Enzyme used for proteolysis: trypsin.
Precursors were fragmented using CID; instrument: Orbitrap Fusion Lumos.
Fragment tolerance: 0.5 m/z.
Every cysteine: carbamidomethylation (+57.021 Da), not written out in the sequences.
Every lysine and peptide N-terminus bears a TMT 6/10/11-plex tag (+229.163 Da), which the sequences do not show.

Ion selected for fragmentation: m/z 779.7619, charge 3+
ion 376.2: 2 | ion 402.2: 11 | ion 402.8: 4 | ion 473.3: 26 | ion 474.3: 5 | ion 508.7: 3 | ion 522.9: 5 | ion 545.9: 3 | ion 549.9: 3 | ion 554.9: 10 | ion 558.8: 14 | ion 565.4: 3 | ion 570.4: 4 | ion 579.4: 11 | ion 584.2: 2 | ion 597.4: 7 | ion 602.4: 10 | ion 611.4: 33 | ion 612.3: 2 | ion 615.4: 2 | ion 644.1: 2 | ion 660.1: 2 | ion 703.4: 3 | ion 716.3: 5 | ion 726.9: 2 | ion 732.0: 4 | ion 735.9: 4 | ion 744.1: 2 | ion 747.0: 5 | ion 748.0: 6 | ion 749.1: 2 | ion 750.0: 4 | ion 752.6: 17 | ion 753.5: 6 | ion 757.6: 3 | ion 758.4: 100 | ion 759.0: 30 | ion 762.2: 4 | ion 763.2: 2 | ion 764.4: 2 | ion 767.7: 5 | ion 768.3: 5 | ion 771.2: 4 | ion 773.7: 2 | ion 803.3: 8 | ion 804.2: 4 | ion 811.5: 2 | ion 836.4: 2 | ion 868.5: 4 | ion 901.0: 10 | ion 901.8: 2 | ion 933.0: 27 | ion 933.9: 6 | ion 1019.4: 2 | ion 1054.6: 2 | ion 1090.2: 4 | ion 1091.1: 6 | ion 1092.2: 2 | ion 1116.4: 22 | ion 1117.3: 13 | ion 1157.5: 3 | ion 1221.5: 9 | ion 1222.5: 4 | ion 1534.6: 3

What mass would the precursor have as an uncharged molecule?
2336.264 Da, from (m/z − 1.00728) × 3.

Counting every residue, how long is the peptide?
Residue count: 15.

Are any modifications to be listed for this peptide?
Yes, record oxidation on M4.

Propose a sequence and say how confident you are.
TKDM[Oxidation]ASLPSESNEPK
Probability correct: 0.99
Other candidates: none in contention

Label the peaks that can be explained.
m/z 611.4: b7^2+
m/z 759.0: b10-H2O^2+ or y12-H2O^2+
m/z 933.0: b13^2+
m/z 473.3: y2
m/z 1116.4: y8
m/z 558.8: y8^2+
m/z 1117.3: y8 isotope
m/z 402.2: b3^2+ or y5^2+
m/z 602.4: y3 or b7-H2O^2+
m/z 554.9: b6^2+
m/z 1221.5: b7
m/z 474.3: y2 isotope
m/z 716.3: y4
m/z 1222.5: b7 isotope
m/z 868.5: b12^2+
m/z 703.4: b9^2+
m/z 811.5: b11^2+
m/z 584.2: y3-H2O
m/z 1019.4: y7
m/z 615.4: y9^2+
m/z 376.2: y1